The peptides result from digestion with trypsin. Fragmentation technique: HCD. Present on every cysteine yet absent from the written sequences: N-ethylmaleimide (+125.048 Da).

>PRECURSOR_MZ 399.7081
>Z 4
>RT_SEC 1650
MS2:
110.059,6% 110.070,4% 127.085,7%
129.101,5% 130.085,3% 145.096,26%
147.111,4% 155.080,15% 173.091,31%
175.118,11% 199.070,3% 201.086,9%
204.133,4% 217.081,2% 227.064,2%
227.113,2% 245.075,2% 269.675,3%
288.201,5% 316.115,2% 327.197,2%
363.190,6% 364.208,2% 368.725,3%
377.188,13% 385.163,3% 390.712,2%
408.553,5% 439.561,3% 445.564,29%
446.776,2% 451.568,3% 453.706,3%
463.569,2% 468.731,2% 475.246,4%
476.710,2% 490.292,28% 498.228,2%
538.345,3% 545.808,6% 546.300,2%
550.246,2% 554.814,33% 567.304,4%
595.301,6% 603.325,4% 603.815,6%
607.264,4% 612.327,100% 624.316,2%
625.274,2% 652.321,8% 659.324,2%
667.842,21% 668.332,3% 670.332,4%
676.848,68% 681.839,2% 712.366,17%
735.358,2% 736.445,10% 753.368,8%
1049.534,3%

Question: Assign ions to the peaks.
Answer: {"y1 +R": 175.12, "y2 +L": 288.20, "y4 +HL": 538.35, "y4++": 269.68, "y6 +PT": 736.45, "y6++": 368.73, "y7++ +R": 446.78, "y8++ +S": 490.29, "y8+++": 327.20, "y9++ +E": 554.81, "y10++ +D": 612.33, "y10+++": 408.55, "y11++ +E": 676.85, "y11+++": 451.57, "y12++ +A": 712.37, "y12+++": 475.25, "b2 +AT": 173.09, "y9-H2O++": 545.81, "y9-NH3++": 546.30, "y10-H2O++": 603.33, "y10-NH3++": 603.82, "y11-H2O++": 667.84, "y11-NH3++": 668.33, "b2-H2O": 155.08, "a2": 145.10, "internal ES-H2O": 199.07, "internal AE": 201.09, "internal ES": 217.08, "internal ED-H2O": 227.06, "internal ED": 245.08, "internal AED": 316.12, "Imm-H": 110.07}

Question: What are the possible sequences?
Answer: ATAEDESRPTHLLR [high]

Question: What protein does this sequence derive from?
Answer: histone deacetylase (RHTO0S_04e11804g, A0A061ARW6, Rhodotorula toruloides), residues 798 to 811; the same sequence is also encoded elsewhere (other genes: 2).

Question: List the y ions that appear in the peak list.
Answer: y1, y2, y4, y6, y7, y8, y9, y10, y11 and y12.

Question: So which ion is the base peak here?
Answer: The peak at m/z 612.327 belongs to y10++, i.e. the last 10 residues (DESRPTHLLR), charge 2+.

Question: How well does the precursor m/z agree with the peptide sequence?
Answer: Against the calculated m/z of 399.7089, the error is -1.9 ppm.